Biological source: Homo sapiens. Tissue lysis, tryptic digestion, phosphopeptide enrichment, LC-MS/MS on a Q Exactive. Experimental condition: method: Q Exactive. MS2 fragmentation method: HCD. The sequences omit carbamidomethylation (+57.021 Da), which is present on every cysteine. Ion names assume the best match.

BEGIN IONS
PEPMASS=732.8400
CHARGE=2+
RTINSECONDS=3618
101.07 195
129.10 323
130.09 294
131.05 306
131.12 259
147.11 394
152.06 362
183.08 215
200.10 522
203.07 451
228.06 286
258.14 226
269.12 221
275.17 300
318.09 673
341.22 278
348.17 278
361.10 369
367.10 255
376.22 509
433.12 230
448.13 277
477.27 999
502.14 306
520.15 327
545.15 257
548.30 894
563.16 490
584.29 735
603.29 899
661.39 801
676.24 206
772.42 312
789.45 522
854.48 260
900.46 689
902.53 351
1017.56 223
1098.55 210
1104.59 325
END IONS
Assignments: 147.11 (y1), 275.17 (y2), 376.22 (y3), 477.27 (y4), 548.30 (y5), 661.39 (y6), 789.45 (y7), 902.53 (y8), 1017.56 (y9), 1104.59 (y10), 131.05 (b1), 361.10 (b3), 448.13 (b4), 563.16 (b5), 676.24 (b6), 129.10 (y1-H2O), 130.09 (y1-NH3), 258.14 (y2-NH3), 772.42 (y7-NH3), 228.06 (b2-H2O), 545.15 (b5-H2O), 203.07 (DS internal), 318.09 (DDS internal), 433.12 (DDSD internal), 101.07 (Q immonium)
Suggested sequence: (+43.01)-SDDSDLQLATTQK
Confidence in the match: near certain
Modified residues: carbamylation on the N-terminus
Calculated mass: 1463.6740 Da
Intensity explained: 64%
Protein: Importin subunit alpha-7 (KPNA6, O60684)
Protein positions: 91-103
Measured neutral mass: 1463.665 Da
Order not shown by the fragments: none